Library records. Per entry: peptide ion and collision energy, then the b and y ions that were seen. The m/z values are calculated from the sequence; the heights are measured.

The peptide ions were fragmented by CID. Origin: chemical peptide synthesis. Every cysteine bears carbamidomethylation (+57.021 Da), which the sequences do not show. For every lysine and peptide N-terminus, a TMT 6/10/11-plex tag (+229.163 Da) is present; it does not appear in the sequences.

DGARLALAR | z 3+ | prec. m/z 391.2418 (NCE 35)
(175.119,13%) "y1"
(246.156,5%) "y2"
(272.184,2%) "y5(2+)"
(315.182,30%) "b4(2+)"
(345.197,38%) "b1"
(350.235,2%) "y6(2+)"
(359.240,16%) "y3"
(371.724,17%) "b5(2+)"
(402.219,5%) "b2"
(407.243,7%) "b6(2+)"
(414.264,100%) "y8(2+)"
(430.277,25%) "y4"
(463.785,23%) "b7(2+)"
(473.256,13%) "b3"
(499.303,49%) "b8(2+)"
(543.361,19%) "y5"

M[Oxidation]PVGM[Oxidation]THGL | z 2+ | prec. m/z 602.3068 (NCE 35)
(326.182,25%) "y3"
(377.206,24%) "b1"
(427.230,8%) "y4"
(508.249,68%) "b7(2+)"
(536.759,100%) "b8(2+)"
(573.327,17%) "b3"
(574.265,7%) "y5"
(630.348,5%) "b4"
(631.287,12%) "y6"
(730.355,2%) "y7"
(777.384,18%) "b5"
(827.408,30%) "y8"
(878.431,34%) "b6"
(1015.490,1%) "b7"

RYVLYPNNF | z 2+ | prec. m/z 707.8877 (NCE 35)
(280.129,2%) "y2"
(381.247,2%) "b4(2+)"
(386.271,3%) "b1"
(394.172,1%) "y3"
(462.779,8%) "b5(2+)"
(491.225,27%) "y4"
(511.305,9%) "b6(2+)"
(549.335,2%) "b2"
(568.327,14%) "b7(2+)"
(625.348,100%) "b8(2+)"
(648.403,8%) "b3"
(654.288,14%) "y5"
(761.487,21%) "b4"
(924.550,71%) "b5"
(1135.646,6%) "b7"

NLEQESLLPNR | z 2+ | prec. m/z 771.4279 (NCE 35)
(289.162,1%) "y2"
(344.213,31%) "b1"
(386.215,33%) "y3"
(457.297,22%) "b2"
(499.299,18%) "y4"
(586.340,53%) "b3"
(612.383,12%) "y5"
(699.415,69%) "y6"
(714.398,24%) "b4"
(828.457,15%) "y7"
(843.441,57%) "b5"
(930.473,31%) "b6"
(956.516,51%) "y8"
(1043.557,57%) "b7"
(1085.559,38%) "y9"
(1156.641,100%) "b8"
(1198.643,29%) "y10"
(1367.737,14%) "b10"

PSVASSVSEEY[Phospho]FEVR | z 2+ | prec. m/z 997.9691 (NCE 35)
(327.223,2%) "b1"
(403.230,4%) "y3"
(414.255,26%) "b2"
(513.323,60%) "b3"
(526.210,2%) "y7(2+)"
(550.298,8%) "y4"
(584.361,56%) "b4"
(619.260,3%) "y9(2+)"
(662.776,3%) "y10(2+)"
(671.393,38%) "b5"
(706.292,14%) "y11(2+)"
(741.811,14%) "y12(2+)"
(758.425,42%) "b6"
(793.328,47%) "y5"
(834.861,86%) "y14(2+)"
(857.493,88%) "b7"
(922.371,31%) "y6"
(944.525,45%) "b8"
(1051.413,3%) "y7"
(1073.568,40%) "b9"
(1138.445,100%) "y8"
(1202.610,40%) "b10"
(1237.514,25%) "y9"
(1324.546,27%) "y10"
(1411.578,38%) "y11"
(1445.640,12%) "b11"
(1482.615,46%) "y12"
(1581.683,13%) "y13"
(1592.708,13%) "b12"
(1668.715,10%) "y14"
(1721.751,32%) "b13"
(1820.819,42%) "b14"

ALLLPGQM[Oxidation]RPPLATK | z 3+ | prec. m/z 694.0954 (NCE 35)
(301.207,22%) "b1"
(376.276,19%) "y1"
(379.752,2%) "y5(2+)"
(414.291,31%) "b2"
(428.279,25%) "y6(2+)"
(477.323,7%) "y2"
(506.329,6%) "y7(2+)"
(527.375,61%) "b3"
(548.361,14%) "y3"
(579.847,4%) "y8(2+)"
(613.368,47%) "b9(2+)"
(640.460,95%) "b4"
(643.876,7%) "y9(2+)"
(661.445,14%) "y4"
(672.387,83%) "y10(2+)"
(710.421,2%) "b11(2+)"
(720.913,100%) "y11(2+)"
(737.512,3%) "b5"
(758.497,9%) "y5"
(766.963,4%) "b12(2+)"
(777.455,37%) "y12(2+)"
(794.534,8%) "b6"
(802.481,44%) "b13(2+)"
(833.997,38%) "y13(2+)"
(853.005,9%) "b14(2+)"
(855.550,91%) "y6"
(890.539,31%) "y14(2+)"
(922.592,7%) "b7"
(1011.651,3%) "y7"
(1069.628,1%) "b8"
(1286.745,1%) "y9"
(1440.819,2%) "y11"

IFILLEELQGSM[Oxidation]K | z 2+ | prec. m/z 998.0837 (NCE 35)
(343.254,17%) "b1"
(376.276,17%) "y1"
(490.323,33%) "b2"
(523.311,8%) "y2"
(603.407,100%) "b3"
(610.343,17%) "y3"
(667.365,67%) "y4"
(716.491,67%) "b4"
(795.423,42%) "y5"
(829.575,67%) "b5"
(908.507,42%) "y6"
(958.617,67%) "b6"
(1037.550,33%) "y7"
(1087.660,75%) "b7"
(1166.592,50%) "y8"
(1200.744,67%) "b8"
(1279.677,42%) "y9"
(1328.803,100%) "b9"
(1385.824,17%) "b10"
(1392.761,42%) "y10"
(1472.856,25%) "b11"
(1505.845,17%) "y11"
(1652.913,33%) "y12"

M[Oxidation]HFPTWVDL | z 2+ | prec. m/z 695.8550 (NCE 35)
(377.206,1%) "b1"
(430.220,7%) "b5(2+)"
(514.265,31%) "b2"
(523.260,33%) "b6(2+)"
(532.277,6%) "y4"
(572.794,35%) "b7(2+)"
(630.308,100%) "b8(2+)"
(633.324,2%) "y5"
(661.333,28%) "b3"
(730.377,15%) "y6"
(758.386,1%) "b4"
(859.433,7%) "b5"
(877.445,5%) "y7"
(1045.513,4%) "b6"
(1144.581,1%) "b7"

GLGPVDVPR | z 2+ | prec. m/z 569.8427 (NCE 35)
(175.119,6%) "y1"
(272.172,5%) "y2"
(287.192,3%) "b1"
(371.240,77%) "y3"
(400.276,6%) "b2"
(457.297,8%) "b3"
(486.267,1%) "y4"
(554.350,1%) "b4"
(653.418,3%) "b5"
(682.388,2%) "y6"
(739.410,6%) "y7"
(768.445,100%) "b6"
(852.494,2%) "y8"
(867.514,11%) "b7"
(964.567,2%) "b8"

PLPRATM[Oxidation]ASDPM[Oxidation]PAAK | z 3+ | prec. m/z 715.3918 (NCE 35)
(376.276,3%) "y1"
(430.249,6%) "y6(2+)"
(447.313,3%) "y2"
(615.403,21%) "y4"
(643.342,100%) "b10(2+)"
(765.386,12%) "b12(2+)"
(859.491,48%) "y6"
(1285.677,6%) "b10"

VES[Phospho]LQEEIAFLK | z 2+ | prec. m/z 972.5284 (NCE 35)
(329.239,20%) "b1"
(376.276,100%) "y1"
(458.281,60%) "b2"
(489.360,80%) "y2"
(636.428,80%) "y3"
(707.465,100%) "y4"
(820.549,60%) "y5"
(866.422,40%) "b5"
(949.592,80%) "y6"
(995.465,20%) "b6"
(1078.635,60%) "y7"
(1124.507,40%) "b7"
(1206.693,60%) "y8"
(1237.591,40%) "b8"
(1308.629,40%) "b9"
(1319.777,80%) "y9"
(1455.697,20%) "b10"
(1568.781,20%) "b11"

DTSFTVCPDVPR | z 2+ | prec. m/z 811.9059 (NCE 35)
(272.172,9%) "y2"
(345.197,14%) "b1"
(371.240,75%) "y3"
(372.179,8%) "y6(2+)"
(446.245,7%) "b2"
(472.237,2%) "y8(2+)"
(486.267,1%) "y4"
(533.277,9%) "b3"
(583.320,14%) "y5"
(680.345,11%) "b4"
(743.350,18%) "y6"
(781.393,22%) "b5"
(842.419,10%) "y7"
(880.461,26%) "b6"
(943.467,16%) "y8"
(1040.492,30%) "b7"
(1090.535,11%) "y9"
(1177.567,11%) "y10"
(1252.572,100%) "b9"
(1278.615,19%) "y11"
(1351.640,20%) "b10"
(1448.693,2%) "b11"